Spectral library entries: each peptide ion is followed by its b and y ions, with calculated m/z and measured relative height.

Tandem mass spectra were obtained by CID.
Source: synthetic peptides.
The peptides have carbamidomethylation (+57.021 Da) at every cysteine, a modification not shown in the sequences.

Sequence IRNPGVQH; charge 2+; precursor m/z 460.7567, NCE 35
156.0768:420 y1|220.6162:20 y4^2+|270.1924:60 b2|284.1353:50 y2|319.1927:20 b6^2+|
383.2037:110 y3|384.2354:180 b3|404.2146:40 y7^2+|440.2252:40 y4|537.2780:130 y5|
538.3096:90 b5|637.3780:430 b6|651.3209:90 y6|765.4366:999 b7

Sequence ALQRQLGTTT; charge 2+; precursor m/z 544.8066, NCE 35
185.1284:70 b2|221.1132:193 y2|299.1770:35 b5^2+|313.1870:35 b3|322.1609:35 y3|
355.7190:35 b6^2+|379.1823:123 y4|384.2298:53 b7^2+|434.7536:245 b8^2+|452.7460:280 y8^2+|
469.2881:140 b4|485.2774:508 b9^2+|492.2664:140 y5|509.2880:88 y9^2+|597.3467:175 b5|
620.3250:70 y6|710.4308:999 b6|767.4523:228 b7|776.4261:123 y7|868.4999:596 b8|
904.4847:105 y8|969.5476:70 b9

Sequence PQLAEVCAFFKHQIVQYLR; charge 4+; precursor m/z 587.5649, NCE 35
226.1186:110 b2|288.2030:10 y2|339.2027:80 b3|410.2398:40 b4|444.5909:20 y10^3+|
451.2664:270 y3|460.2716:30 y7^2+|476.9079:20 b12^3+|493.6137:110 y11^3+|517.2928:70 y12^3+|
519.5941:360 b13^3+|528.8011:70 y8^2+|539.2824:170 b5|557.2888:130 b14^3+|570.6364:170 y13^3+|
579.3250:340 y4|603.6591:110 y14^3+|632.9978:10 b16^3+|638.3508:140 b6|646.6733:60 y15^3+|
666.3828:300 y10^2+|670.3524:220 y16^3+|678.3933:350 y5|687.3522:10 b17^3+|708.0471:999 y17^3+|
714.8583:20 b12^2+|725.0469:10 b18^3+|739.9170:430 y11^2+|750.7333:50 y18^3+|775.4355:519 y12^2+|
778.8876:90 b13^2+|791.4774:90 y6|798.3815:40 b7|835.4296:50 b14^2+|855.4509:230 y13^2+|
869.4186:80 b8|884.9638:20 b15^2+|904.9850:30 y14^2+|919.5359:30 y7|969.5063:30 y15^2+|
1016.4870:10 b9|1056.5948:40 y8